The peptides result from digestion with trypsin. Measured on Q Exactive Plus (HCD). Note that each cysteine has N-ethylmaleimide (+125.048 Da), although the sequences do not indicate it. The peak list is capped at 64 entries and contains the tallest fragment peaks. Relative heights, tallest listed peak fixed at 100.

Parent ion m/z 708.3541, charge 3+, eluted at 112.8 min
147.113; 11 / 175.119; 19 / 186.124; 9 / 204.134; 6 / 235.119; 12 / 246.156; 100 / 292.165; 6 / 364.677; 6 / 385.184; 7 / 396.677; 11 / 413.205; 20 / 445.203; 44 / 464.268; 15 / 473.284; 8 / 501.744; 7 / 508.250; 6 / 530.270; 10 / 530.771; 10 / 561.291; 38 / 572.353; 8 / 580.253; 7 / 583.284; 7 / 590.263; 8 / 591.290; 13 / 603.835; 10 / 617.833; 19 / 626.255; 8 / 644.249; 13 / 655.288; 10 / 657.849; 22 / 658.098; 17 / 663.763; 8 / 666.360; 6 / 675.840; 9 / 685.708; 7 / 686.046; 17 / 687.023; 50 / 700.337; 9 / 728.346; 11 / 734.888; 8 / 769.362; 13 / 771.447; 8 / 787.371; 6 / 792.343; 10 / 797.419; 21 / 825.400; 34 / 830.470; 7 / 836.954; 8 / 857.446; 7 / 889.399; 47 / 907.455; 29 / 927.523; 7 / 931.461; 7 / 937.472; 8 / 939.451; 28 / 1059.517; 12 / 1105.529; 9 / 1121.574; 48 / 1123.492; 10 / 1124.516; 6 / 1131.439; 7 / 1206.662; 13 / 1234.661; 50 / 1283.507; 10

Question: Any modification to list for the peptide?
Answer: Yes, namely oxidation on M13.

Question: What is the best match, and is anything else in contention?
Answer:
#1 GKNYRPLYEIPHM[Oxidation]FDAR - confident, 99%

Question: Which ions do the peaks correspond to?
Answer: y1 (175.12); b2 (186.12); int(PH) (235.12); y2 (246.16); y6-64^2+ (364.68); y6^2+ (396.68); y7-64^2+ (413.21); y7^2+ (445.20); y8^2+ (501.74); y4 (508.25); b9^2+ (561.29); y5-64 (591.29); b10^2+ (617.83); int(PHM[Oxidation]FD) (644.25); y5 (655.29); b11-17^2+ (657.85); b11^2+ (666.36); precursor-64^3+ (687.02); y6-64 (728.35); b12^2+ (734.89); y6 (792.34); y7-64 (825.40); y7 (889.40); b15^2+ (939.45); b9 (1121.57); a10 (1206.66); b10 (1234.66)

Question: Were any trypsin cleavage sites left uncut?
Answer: The sequence shows 1: after K2.